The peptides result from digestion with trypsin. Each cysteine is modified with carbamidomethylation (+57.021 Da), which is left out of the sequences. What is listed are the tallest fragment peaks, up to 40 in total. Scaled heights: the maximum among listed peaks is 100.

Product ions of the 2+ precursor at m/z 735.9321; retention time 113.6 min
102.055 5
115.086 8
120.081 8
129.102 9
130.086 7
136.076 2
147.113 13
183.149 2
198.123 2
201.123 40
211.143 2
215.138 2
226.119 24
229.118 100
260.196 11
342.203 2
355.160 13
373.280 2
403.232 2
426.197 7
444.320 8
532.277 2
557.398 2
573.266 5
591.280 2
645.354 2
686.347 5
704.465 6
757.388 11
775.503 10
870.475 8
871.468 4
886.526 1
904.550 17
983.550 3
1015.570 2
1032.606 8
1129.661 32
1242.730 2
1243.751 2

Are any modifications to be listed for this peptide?
Modifications to report: none.

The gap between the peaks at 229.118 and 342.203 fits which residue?
The gap comes to 113.085. The residue that fits is leucine or isoleucine (L/I), residue mass 113.084.

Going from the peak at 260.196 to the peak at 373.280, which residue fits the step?
A residue mass of 113.084, that of leucine or isoleucine (L/I), matches the observed gap of 113.084.

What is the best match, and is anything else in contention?
VELPQEAFLAILK (99%)

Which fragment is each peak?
{"147.113": "y1", "260.196": "y2", "373.280": "y3", "444.320": "y4", "557.398": "y5", "704.465": "y6", "775.503": "y7", "904.550": "y8", "1032.606": "y9", "1129.661": "y10", "1242.730": "y11", "229.118": "b2", "342.203": "b3", "129.102": "y1-H2O", "130.086": "y1-NH3", "886.526": "y8-H2O", "1015.570": "y9-NH3", "201.123": "a2", "183.149": "int LP-CO", "198.123": "int PQ-CO", "211.143": "int LP", "226.119": "int PQ", "355.160": "int PQE", "403.232": "int AFLA", "426.197": "int PQEA", "573.266": "int PQEAF", "686.347": "int PQEAFL", "102.055": "immonium E", "120.081": "immonium F", "1243.751": "y11 isotope"}

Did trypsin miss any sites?
It has none.

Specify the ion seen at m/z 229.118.
The m/z 229.118 peak is b2, meaning the first 2 residues (VE), charge 1+.

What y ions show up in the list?
y1, y2, y3, y4, y5, y6, y7, y8, y9, y10 and y11.